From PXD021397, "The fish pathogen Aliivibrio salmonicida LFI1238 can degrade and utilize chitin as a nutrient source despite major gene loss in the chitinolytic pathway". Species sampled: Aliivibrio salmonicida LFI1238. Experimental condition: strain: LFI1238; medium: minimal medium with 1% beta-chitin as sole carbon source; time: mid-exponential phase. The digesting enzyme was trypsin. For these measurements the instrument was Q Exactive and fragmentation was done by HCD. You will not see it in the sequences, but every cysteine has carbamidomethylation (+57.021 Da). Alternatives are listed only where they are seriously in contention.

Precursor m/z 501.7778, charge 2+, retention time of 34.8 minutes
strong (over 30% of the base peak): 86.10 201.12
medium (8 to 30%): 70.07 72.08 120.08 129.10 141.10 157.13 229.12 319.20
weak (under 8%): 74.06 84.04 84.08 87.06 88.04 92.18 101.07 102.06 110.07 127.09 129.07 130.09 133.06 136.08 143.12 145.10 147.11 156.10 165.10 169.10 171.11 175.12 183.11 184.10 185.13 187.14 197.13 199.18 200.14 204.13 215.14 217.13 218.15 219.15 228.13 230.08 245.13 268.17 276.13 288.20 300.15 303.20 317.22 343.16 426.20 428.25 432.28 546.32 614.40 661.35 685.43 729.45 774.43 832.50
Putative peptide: DILDNITAK
Conf.: 99%
Not ruled out: none close
Monoisotopic mass: 1001.5393 Da
Precursor mass error: +1.7 ppm
Bonds covered: 7 of 8
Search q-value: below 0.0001
Taxon: Aliivibrio salmonicida
Peaks accounted for:
| m/z | ion |
|---|---|
| 74.06 | immonium T |
| 84.08 | immonium K-NH3 |
| 86.10 | immonium L/I |
| 87.06 | immonium N |
| 88.04 | a1 |
| 129.10 | y1-H2O |
| 130.09 | y1-NH3 |
| 147.11 | y1 |
| 187.14 | int IT-CO |
| 197.13 | int IT-H2O |
| 200.14 | y2-H2O |
| 201.12 | a2 |
| 215.14 | int IT |
| 218.15 | y2 |
| 228.13 | int NI |
| 229.12 | b2 |
| 230.08 | int DN |
| 319.20 | y3 |
| 343.16 | int LDN |
| 432.28 | y4 |
| 546.32 | y5 |
| 661.35 | y6 |
| 774.43 | y7 |